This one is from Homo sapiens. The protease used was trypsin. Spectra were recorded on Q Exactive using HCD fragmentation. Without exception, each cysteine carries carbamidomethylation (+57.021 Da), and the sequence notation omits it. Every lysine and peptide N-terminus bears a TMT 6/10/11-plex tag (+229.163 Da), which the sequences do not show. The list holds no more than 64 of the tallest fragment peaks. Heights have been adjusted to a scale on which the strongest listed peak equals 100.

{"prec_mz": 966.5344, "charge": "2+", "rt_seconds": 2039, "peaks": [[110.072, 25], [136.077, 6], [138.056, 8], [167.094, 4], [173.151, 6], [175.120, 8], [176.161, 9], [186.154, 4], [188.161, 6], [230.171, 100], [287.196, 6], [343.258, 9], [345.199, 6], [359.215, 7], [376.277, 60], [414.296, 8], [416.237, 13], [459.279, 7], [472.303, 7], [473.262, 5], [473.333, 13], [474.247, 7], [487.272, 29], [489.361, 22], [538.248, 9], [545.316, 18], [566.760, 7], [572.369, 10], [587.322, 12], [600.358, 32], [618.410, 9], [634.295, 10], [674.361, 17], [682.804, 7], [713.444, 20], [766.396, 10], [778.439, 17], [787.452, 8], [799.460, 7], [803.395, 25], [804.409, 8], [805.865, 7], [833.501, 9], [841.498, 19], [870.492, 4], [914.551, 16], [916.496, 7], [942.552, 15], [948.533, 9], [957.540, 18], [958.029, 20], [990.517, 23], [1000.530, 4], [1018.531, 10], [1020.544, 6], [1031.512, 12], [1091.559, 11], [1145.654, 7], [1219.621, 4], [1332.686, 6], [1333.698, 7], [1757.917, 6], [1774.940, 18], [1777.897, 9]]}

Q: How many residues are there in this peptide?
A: Residues: 13.

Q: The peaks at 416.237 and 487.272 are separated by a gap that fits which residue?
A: The observed gap, 71.035, agrees with the residue mass of alanine (A), 71.037.

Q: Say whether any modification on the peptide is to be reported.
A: No reportable modification.

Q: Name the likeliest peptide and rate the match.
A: GEALLQTPDCEIK
Certainty: high

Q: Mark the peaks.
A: 376.277 (y1 +K); 489.361 (y2 +I); 618.410 (y3 +E); 778.439 (y4 +C); 990.517 (y6 +PD); 1091.559 (y7 +T); 1219.621 (y8 +Q); 287.196 (b1 +G); 416.237 (b2 +E); 487.272 (b3 +A); 600.358 (b4 +L); 713.444 (b5 +L); 841.498 (b6 +Q); 942.552 (b7 +T); 459.279 (a3); 914.551 (a7); 957.540 (p-H2O 2+); 958.029 (p-NH3 2+); 230.171 (tag ion)

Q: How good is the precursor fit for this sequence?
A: The m/z should be 966.5293 in theory, so the error is +5.3 ppm.

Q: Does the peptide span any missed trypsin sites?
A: There are none.

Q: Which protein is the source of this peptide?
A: Titin (TTN, Q8WZ42), residues 13070 to 13082.